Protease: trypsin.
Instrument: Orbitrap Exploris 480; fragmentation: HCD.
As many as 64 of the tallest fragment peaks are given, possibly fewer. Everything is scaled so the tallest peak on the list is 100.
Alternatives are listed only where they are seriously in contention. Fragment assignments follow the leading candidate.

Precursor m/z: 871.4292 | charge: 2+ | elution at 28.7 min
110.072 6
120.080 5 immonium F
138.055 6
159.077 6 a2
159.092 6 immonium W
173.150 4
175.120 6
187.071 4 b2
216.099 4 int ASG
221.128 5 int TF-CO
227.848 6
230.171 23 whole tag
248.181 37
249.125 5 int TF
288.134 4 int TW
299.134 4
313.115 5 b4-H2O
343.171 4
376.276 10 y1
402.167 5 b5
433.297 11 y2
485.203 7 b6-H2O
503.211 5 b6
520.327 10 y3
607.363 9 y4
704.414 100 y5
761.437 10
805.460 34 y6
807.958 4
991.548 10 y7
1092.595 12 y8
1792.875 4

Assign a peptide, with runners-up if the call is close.
DASGATFTWTPSSGK[TMT6plex]
Confidence: almost certain

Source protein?
Immunoglobulin alpha-2 heavy chain (P0DOX2), residues 256 to 270; number of other genes with the same peptide: 1.

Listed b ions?
b2, b5 and b6.